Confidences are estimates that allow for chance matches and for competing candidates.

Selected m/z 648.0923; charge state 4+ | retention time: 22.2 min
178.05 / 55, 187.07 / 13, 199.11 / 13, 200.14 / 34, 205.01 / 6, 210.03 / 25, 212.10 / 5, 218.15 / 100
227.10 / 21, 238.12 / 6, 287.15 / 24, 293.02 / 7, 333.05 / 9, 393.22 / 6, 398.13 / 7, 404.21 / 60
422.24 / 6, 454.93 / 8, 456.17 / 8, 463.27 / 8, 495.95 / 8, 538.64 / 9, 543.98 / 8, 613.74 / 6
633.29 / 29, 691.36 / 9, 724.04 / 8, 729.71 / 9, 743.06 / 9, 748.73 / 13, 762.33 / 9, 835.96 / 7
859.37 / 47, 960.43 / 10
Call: FRRPFRPRPPPPQTPEGGDGEAK 90%
Molecular formula: C115H177N37O32 | Precursor mass error: +1.6 ppm | Intensity explained: 63% | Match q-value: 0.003 | Measured neutral mass: 2588.340 Da | Residues the ladder does not order: F1-Q13, G17-D19, G20-E21, A22-K23
Annotated peaks:
| m/z | ion |
|---|---|
| 187.07 | EG internal |
| 199.11 | TP internal |
| 200.14 | y2-H2O |
| 218.15 | y2 |
| 227.10 | PE internal |
| 287.15 | b2-NH3 |
| 404.21 | y4 |
| 422.24 | b6-NH3²⁺ |
| 456.17 | PEGGD internal |
| 543.98 | b13³⁺ |
| 633.29 | y7 |
| 762.33 | y8 |
| 859.37 | y9 |
| 960.43 | y10 |

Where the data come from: Taxon: Xenopus laevis. Sample conditions: material: oocyte lysate, cross-linked, size-exclusion void-volume fractions; time: stage II oocyte; treatment: control IgG immunoprecipitation. Enzymatic digestion was performed using trypsin. Instrument for these spectra: Q Exactive.